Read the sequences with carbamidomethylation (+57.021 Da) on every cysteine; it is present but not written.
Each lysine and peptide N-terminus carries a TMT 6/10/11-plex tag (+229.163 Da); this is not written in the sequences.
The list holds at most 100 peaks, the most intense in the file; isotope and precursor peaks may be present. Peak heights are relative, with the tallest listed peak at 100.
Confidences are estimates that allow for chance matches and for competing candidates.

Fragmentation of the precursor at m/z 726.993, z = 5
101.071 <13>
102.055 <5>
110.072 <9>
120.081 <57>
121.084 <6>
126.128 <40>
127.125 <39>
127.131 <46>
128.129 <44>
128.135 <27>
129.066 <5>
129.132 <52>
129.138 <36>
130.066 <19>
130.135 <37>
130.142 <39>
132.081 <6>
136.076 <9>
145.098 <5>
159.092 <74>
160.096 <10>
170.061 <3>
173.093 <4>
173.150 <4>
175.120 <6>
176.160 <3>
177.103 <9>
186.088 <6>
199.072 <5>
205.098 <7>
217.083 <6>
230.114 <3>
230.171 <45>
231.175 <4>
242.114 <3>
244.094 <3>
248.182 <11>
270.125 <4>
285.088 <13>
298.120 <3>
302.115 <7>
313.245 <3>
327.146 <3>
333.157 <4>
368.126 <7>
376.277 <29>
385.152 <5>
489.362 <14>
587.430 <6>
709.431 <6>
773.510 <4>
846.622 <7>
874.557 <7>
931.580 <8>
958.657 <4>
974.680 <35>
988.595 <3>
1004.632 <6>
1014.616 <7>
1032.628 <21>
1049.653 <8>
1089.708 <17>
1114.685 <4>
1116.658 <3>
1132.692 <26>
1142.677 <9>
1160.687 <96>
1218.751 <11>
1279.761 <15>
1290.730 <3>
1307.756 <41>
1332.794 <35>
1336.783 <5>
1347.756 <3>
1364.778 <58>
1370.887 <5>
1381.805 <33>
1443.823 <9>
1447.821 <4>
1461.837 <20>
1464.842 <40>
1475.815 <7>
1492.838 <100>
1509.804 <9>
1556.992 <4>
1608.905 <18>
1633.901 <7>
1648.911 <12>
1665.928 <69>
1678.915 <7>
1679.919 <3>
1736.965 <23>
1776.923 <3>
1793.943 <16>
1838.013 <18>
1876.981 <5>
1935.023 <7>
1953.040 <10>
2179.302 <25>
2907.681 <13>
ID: KWTGTQFGQWDTAGFENEDQKLK (prob. 99%)
Modifications: only the fixed ones; Intensity explained: 86%; Bonds covered: 22 of 22; From protein: Lysine-rich nucleolar protein 1 (KNOP1, Q1ED39); Position in protein: 353-375; Species: Homo sapiens; Measured neutral mass: 3629.929 Da; Stretches of unproven order: none
Ion assignments:
Imm-Q: 101.071
Imm-E: 102.055
Imm-F: 120.081
Imm-F isotope: 121.084
tag reporter: 126.128
tag reporter: 127.125
tag reporter: 127.131
tag reporter: 128.129
tag reporter: 128.135
internal AG: 129.066
tag reporter: 129.132
tag reporter: 129.138
tag reporter: 130.135
tag reporter: 130.142
internal TA-CO: 145.098
Imm-W: 159.092
Imm-W isotope: 160.096
internal TA: 173.093
internal FG-CO: 177.103
internal GQ: 186.088
internal DT-H2O: 199.072
internal FG: 205.098
internal DT: 217.083
internal TQ: 230.114
tag ion: 230.171
tag ion isotope: 231.175
internal EN: 244.094
internal WD: 302.115
internal QFG: 333.157
y1+: 376.277
y2+: 489.362
b1+: 587.430
b2+: 773.510
y3+: 846.622
b3+: 874.557
b4+: 931.580
y4+: 974.680
a5+: 1004.632
b5-H2O+: 1014.616
b5+: 1032.628
y5+: 1089.708
a6+: 1132.692
b6-H2O+: 1142.677
b6+: 1160.687
y6+: 1218.751
a7+: 1279.761
b7-NH3+: 1290.730
b7+: 1307.756
y7+: 1332.794
a8+: 1336.783
b8-NH3+: 1347.756
b8+: 1364.778
y8-H2O+: 1443.823
y8+: 1461.837
a9+: 1464.842
b9-NH3+: 1475.815
b9+: 1492.838
y9+: 1608.905
y10-NH3+: 1648.911
y10+: 1665.928
b10+: 1678.915
b10+ isotope: 1679.919
y11+: 1736.965
b11-NH3+: 1776.923
b11+: 1793.943
y12+: 1838.013
b12-H2O+: 1876.981
y13-H2O+: 1935.023
y13+: 1953.040

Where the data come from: The sample derives from Homo sapiens. The sample: strain: iPSC line with NKX2-1 GFP and SFTPC tdTomato reporters; material: iPSC-derived alveolar epithelial type 2 cells; genotype: doxycycline-inducible KRAS G12D in AAVS1; extract: whole proteome; tmt mix: doxycycline vs vehicle. Digestion enzyme: trypsin. Instrument: Q Exactive HF-X. The software merged each recognised isotope cluster into one peak at charge 1.